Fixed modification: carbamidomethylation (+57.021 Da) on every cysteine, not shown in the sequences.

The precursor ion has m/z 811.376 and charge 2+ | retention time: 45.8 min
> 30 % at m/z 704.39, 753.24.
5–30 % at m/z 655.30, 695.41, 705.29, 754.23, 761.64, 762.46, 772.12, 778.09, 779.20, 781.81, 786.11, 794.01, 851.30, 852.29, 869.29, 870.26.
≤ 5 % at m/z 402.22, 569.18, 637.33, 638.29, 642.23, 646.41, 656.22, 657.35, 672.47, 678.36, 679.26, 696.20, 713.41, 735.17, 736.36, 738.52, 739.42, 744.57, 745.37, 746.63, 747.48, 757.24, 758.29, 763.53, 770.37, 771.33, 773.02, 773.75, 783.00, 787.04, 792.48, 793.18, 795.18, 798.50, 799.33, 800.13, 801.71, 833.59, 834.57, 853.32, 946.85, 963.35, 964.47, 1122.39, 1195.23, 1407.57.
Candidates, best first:
1. TLPDSQQVPSS(+79.97)PASK - 90%
2. TLPDSQQVPS(+79.97)SPASK - 10%
Localization is not certain.
Calculated monoisotopic mass: 1620.7396 Da
Protein match: Regulator of G-protein signaling 12 (Rgs12, Q8CGE9)
Organism: Mus musculus
Neutral mass: 1620.737 Da
Order not shown by the fragments: T1-L2, P3-Q7, P9-S10, P12-K15
Peak labels (top candidate): 704.39 y13 2+, 753.24 y7, 869.29 b8, 762.46 precursor-H3PO4 2+, 695.41 y13-H2O 2+, 655.30 y7-H3PO4, 852.29 y8, 851.30 b8-H2O, 870.26 b8 M+1, 735.17 y7-H2O, 853.32 y8 M+1, 770.37 b7, 402.22 y4, 963.35 y9-NH3, 1407.57 y13, 1122.39 b11-H3PO4, 964.47 y9-NH3 M+1, 569.18 y5

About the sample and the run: The sample is from Mus musculus. Sample conditions: material: hippocampus; time: 9 months of age; extract: TiO2-enriched phosphopeptides. Proteins were digested with trypsin. Mass spectrometer LTQ Orbitrap Elite, fragmentation CID. Fragments were measured at unit resolution, so match them within 0.5 m/z.